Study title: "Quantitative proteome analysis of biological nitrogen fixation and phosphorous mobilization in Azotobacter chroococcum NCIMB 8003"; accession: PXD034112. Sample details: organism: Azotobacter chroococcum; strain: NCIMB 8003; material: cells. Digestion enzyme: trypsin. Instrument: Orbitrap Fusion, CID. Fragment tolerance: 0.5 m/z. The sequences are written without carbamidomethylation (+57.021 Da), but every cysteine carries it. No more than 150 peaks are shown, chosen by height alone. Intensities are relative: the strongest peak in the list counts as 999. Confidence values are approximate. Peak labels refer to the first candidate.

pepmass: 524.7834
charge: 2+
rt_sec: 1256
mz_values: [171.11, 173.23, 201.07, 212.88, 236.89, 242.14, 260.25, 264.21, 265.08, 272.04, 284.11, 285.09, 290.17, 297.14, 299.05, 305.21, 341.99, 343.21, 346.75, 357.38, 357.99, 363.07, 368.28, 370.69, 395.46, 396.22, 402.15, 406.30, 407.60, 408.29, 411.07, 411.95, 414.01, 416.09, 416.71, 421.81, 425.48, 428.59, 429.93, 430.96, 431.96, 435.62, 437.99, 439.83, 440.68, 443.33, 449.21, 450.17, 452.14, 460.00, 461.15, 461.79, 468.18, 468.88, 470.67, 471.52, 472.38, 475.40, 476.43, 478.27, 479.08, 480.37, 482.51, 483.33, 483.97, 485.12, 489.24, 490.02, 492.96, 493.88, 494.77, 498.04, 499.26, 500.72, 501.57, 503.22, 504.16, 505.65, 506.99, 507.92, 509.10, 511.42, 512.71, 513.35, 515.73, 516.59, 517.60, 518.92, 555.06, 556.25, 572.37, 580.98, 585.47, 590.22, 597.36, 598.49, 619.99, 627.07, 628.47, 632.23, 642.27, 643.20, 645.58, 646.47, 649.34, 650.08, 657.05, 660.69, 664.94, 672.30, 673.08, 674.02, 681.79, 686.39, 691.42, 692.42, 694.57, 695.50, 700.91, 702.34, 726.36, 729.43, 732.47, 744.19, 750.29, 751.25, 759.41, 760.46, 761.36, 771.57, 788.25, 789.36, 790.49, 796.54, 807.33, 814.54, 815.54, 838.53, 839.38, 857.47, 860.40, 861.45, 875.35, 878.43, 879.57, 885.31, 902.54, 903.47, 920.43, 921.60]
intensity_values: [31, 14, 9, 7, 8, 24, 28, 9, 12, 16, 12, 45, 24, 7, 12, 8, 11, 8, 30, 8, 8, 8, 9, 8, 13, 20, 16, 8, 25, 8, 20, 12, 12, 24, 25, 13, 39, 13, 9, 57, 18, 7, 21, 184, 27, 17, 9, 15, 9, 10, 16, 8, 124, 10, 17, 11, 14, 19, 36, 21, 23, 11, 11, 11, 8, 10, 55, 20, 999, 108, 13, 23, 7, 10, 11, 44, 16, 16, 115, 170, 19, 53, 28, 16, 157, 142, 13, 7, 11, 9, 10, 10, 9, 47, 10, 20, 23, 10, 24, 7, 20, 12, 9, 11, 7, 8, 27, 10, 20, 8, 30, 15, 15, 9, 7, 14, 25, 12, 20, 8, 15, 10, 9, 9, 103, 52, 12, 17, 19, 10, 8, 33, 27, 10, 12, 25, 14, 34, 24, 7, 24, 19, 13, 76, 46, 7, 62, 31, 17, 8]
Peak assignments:
ion	m/z
y2 +LK	260.25
y7	878.43
y7²⁺	439.83
b2 +AV	171.11
b6	642.27
b8 +M[+15.9949]L	902.54
y7-H2O	860.40
precursor-H2O²⁺	515.73
y7 iso1	879.57
b8 iso1	903.47
Sequences that fit:
  AVADREM[+15.9949]LK [confident]
Modifications: oxidation on M7
Chemical formula: C43H77N13O15S
Monoisotopic mass: 1047.5383 Da
Precursor mass error: +13.3 ppm
Share of listed intensity explained: 14%
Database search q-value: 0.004
Neutral mass: 1047.552 Da
Residues whose order the peaks leave open: A1-V2, A3-E6